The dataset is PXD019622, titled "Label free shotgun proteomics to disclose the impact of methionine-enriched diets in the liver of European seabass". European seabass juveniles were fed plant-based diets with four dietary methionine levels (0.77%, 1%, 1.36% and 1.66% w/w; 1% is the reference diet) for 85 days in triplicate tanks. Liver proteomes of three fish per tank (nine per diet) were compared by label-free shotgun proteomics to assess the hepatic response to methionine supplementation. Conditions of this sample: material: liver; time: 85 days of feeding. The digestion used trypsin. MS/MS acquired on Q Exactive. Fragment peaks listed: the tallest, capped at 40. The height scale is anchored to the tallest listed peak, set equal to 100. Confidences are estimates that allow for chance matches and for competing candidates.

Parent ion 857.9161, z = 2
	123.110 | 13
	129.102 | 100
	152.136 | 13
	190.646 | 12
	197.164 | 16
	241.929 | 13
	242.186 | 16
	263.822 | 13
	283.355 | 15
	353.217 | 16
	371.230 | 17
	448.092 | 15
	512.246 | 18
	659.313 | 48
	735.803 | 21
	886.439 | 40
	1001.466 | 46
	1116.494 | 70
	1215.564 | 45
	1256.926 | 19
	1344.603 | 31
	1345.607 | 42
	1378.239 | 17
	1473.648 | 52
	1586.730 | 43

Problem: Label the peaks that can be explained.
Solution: 512.25 is y4, 659.31 is y5 +F, 886.44 is y7 +QV, 1001.47 is y8 +D, 1116.49 is y9 +D, 1215.56 is y10 +V, 1344.60 is y11 +E, 1473.65 is y12 +E, 1586.73 is y13 +L, 242.19 is b2 +KL, 371.23 is b3 +E, 353.22 is b3-H2O, 1345.61 is y11 13C

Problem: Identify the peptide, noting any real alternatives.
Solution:
- KLEEVDDQVFYSSR [very high]